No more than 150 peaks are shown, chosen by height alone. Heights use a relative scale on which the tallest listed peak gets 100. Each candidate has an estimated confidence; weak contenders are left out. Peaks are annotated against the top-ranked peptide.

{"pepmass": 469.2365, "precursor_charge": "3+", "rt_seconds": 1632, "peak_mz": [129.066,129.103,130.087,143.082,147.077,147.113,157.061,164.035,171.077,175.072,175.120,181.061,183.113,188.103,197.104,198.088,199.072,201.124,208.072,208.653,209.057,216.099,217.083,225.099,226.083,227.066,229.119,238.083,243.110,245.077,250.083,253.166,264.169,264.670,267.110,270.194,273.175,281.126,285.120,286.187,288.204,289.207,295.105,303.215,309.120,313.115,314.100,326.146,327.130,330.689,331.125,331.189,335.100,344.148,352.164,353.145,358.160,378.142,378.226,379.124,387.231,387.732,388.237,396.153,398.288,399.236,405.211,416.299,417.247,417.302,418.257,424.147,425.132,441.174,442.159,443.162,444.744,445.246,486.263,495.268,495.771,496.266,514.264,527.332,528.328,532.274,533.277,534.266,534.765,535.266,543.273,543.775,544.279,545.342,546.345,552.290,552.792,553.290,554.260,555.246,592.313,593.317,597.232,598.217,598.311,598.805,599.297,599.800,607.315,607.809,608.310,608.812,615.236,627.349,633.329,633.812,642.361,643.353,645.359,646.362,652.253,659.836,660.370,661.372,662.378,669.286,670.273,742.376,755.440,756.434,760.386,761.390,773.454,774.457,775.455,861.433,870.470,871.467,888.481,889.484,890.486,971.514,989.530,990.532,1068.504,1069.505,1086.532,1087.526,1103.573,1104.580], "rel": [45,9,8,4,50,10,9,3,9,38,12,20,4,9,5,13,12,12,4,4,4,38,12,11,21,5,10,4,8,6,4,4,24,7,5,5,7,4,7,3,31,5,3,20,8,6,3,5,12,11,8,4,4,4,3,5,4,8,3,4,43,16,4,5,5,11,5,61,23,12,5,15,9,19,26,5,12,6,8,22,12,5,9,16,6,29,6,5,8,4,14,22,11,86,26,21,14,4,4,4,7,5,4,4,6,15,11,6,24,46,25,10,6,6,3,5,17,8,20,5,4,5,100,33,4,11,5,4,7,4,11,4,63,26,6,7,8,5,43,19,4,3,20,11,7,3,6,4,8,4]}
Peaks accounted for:
  147.113 y1 +K
  303.215 y2 +R
  416.299 y3 +L
  208.653 y3(2+)
  545.342 y4 +E
  273.175 y4(2+)
  660.370 y5 +D
  330.689 y5(2+)
  773.454 y6 +L
  387.231 y6(2+)
  888.481 y7 +D
  444.744 y7(2+)
  989.530 y8 +T
  495.268 y8(2+)
  1103.573 y9 +N
  552.290 y9(2+)
  659.836 y11(2+) +SQ
  175.072 b2 +SS
  129.103 y1-18
  130.087 y1-17
  286.187 y2-17
  398.288 y3-18
  527.332 y4-18
  264.169 y4-18(2+)
  642.361 y5-18
  755.440 y6-18
  378.226 y6-18(2+)
  870.470 y7-18
  971.514 y8-18
  486.263 y8-18(2+)
  543.775 y9-17(2+)
  607.315 y10-18(2+)
  607.809 y10-17(2+)
  157.061 b2-18
  285.120 b3-18
  615.236 b6-18
  147.077 a2
  188.103 int SQ-28
  198.088 int SQ-18
  199.072 int TD-18
  201.124 int DL-28
  216.099 int SQ
  217.083 int TD
  227.066 int DE-18
  229.119 int DL
  243.110 int QN
  245.077 int DE
  270.194 int LR
  313.115 int NTD-18
  331.125 int NTD
  344.148 int DLD
  358.160 int LDE
  399.236 int ELR
  514.264 int DELR
  264.670 y4-18(2+) M+1
  331.189 y5(2+) M+1
  387.732 y6(2+) M+1
  388.237 y6(2+) M+2
  417.302 y3 M+1
  445.246 y7(2+) M+1
  495.771 y8(2+) M+1
  544.279 y9-17(2+) M+1
  546.345 y4 M+1
  552.792 y9(2+) M+1
  553.290 y9(2+) M+2
  608.310 y10-17(2+) M+1
  608.812 y10-17(2+) M+2
  661.372 y5 M+1
  662.378 y5 M+2
  774.457 y6 M+1
  775.455 y6 M+2
  871.467 y7-18 M+1
  889.484 y7 M+1
  890.486 y7 M+2
  990.532 y8 M+1
  1104.580 y9 M+1
First choice: SSQNTDLDELRK (confidence 0.99)
Formula: C56H96N18O24
Calculated mass: 1404.6845 Da
Matched intensity: 67%
From protein: TBC1 domain family member 22B (TBC1D22B, Q9NU19)
Location: 194-205
Species: Homo sapiens
Observed mass: 1404.688 Da
Residues whose order the peaks leave open: none

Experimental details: In terms of species, the sample is from Homo sapiens. Fragmentation = HCD.